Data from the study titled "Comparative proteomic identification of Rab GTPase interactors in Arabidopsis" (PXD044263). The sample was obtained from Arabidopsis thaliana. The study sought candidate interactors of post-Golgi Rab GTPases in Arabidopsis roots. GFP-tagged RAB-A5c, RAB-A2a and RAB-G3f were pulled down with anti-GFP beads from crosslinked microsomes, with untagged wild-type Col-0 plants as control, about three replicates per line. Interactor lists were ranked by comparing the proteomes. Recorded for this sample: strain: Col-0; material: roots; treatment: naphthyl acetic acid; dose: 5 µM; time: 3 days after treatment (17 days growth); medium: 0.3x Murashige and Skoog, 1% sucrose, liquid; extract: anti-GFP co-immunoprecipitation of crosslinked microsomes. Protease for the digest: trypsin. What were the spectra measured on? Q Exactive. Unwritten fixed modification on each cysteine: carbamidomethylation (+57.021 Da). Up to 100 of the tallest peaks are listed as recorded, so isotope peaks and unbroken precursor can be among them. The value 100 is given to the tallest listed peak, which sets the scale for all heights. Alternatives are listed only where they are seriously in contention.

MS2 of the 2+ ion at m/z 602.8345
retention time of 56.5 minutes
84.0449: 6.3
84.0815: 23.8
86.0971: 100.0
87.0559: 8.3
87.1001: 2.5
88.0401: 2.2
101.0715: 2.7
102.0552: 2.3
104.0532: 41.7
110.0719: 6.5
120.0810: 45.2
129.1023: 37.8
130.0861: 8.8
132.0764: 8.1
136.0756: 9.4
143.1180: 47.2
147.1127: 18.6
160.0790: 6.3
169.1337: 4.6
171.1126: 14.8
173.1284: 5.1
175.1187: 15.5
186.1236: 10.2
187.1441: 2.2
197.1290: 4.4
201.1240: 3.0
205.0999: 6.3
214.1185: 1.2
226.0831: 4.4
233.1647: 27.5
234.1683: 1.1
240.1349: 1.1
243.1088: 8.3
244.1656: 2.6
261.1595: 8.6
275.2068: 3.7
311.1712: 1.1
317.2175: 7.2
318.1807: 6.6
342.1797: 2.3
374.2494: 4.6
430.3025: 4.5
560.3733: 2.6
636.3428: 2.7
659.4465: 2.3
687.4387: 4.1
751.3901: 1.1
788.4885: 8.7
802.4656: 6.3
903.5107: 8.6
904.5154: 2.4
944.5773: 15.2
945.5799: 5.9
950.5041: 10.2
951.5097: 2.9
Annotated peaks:
84.0815 → K-NH3 immonium
86.0971 → L/I immonium
87.1001 → L/I immonium M+1
88.0401 → D immonium
104.0532 → M immonium
129.1023 → y1-H2O
130.0861 → y1-NH3
143.1180 → a2
147.1127 → y1
171.1126 → b2
173.1284 → internal TV-CO
201.1240 → internal TV
317.2175 → y3
430.3025 → y4
687.4387 → y7
802.4656 → y8
903.5107 → y9
904.5154 → y9 M+1
First choice: GIMTDGTVIAVK
Probability correct: 0.99
Molecular formula: C52H93N13O17S; Matched intensity: 56%; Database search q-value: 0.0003; Observed mass: 1203.654 Da; Residues whose order the peaks leave open: G1-I2, G6-V8, A10-V11